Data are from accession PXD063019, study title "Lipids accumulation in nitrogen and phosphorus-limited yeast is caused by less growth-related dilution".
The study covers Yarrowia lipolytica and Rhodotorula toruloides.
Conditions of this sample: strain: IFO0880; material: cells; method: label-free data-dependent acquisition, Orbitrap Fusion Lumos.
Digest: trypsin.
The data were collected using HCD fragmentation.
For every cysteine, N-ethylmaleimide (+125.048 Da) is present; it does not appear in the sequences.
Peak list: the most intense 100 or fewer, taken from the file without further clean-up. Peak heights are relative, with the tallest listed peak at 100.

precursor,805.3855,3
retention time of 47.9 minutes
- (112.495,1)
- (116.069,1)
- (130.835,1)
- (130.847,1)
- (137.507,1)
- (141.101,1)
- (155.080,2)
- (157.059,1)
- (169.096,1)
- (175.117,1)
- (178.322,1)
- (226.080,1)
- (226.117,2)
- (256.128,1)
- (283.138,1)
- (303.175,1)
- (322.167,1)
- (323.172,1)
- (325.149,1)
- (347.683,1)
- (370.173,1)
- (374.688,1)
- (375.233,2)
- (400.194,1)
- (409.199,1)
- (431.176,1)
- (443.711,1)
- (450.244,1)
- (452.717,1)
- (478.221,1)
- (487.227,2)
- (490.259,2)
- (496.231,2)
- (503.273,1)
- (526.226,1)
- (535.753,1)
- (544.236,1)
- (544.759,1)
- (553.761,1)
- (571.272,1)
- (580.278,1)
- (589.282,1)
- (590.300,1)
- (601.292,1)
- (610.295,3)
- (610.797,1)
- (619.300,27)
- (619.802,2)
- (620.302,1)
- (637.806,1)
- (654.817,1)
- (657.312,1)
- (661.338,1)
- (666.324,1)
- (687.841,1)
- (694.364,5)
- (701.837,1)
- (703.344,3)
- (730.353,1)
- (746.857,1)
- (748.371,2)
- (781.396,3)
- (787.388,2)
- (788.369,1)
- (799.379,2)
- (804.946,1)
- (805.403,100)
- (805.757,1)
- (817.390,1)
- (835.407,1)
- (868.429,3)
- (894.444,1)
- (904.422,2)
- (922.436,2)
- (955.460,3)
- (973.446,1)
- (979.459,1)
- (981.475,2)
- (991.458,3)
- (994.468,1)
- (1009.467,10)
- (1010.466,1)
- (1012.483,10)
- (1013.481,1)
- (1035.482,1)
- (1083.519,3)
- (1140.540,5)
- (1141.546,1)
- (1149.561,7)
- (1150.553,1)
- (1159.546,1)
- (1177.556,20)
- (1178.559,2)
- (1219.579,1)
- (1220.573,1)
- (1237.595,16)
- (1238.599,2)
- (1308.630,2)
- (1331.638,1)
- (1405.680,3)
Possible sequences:
- RQFASASSSSPAPGAGSSSPFFQR	99%
Modifications: none
Theoretical neutral mass: 2413.1411 Da
Explained intensity: 58%
Backbone bonds with an ion: 19 of 23
Source protein: FGENESH: predicted gene_8.410 protein (FGENESH: predicted gene_8.410, A0A0K3CG45)
Stretches of unproven order: R1-A4, P20-F21
Assignments: 141.101 [internal PA-CO], 155.080 [internal PG], 169.096 [internal PA], 175.117 [y1+], 226.117 [internal APG], 256.128 [internal SPA], 283.138 [internal PGAG], 303.175 [y2+], 322.167 [b6-H2O++], 323.172 [internal PAPG], 347.683 [y5++], 370.173 [internal PGAGS], 374.688 [b7++], 409.199 [b8-H2O++], 450.244 [y3+], 452.717 [b9-H2O++], 496.231 [b10-H2O++], 503.273 [b4+], 544.759 [b11-H2O++], 553.761 [b11++], 589.282 [b12++], 590.300 [b5+], 610.295 [y12-H2O++], 610.797 [y12-H2O++ 13C], 619.300 [y12++], 619.802 [y12++ 13C], 620.302 [y12++ 13C2], 637.806 [b13++], 654.817 [y13++], 657.312 [b14-H2O++], 661.338 [b6+], 666.324 [b14++], 694.364 [y5+], 701.837 [b15++], 703.344 [y14++], 730.353 [b16++], 746.857 [y15++], 748.371 [b7+], 781.396 [y6+], 799.379 [prec-H2O+++], 835.407 [b8+], 868.429 [y7+], 894.444 [a9+], 904.422 [b9-H2O+], 922.436 [b9+], 955.460 [y8+], 981.475 [a10+], 991.458 [b10-H2O+], 994.468 [y9-H2O+], 1009.467 [b10+], 1010.466 [b10+ 13C], 1012.483 [y9+], 1013.481 [y9+ 13C], 1083.519 [y10+], 1140.540 [y11+], 1141.546 [y11+ 13C], 1149.561 [a12+], 1159.546 [b12-H2O+], 1177.556 [b12+], 1178.559 [b12+ 13C], 1219.579 [y12-H2O+], 1220.573 [y12-H2O+ 13C], 1237.595 [y12+], 1238.599 [y12+ 13C], 1308.630 [y13+], 1331.638 [b14+], 1405.680 [y14+]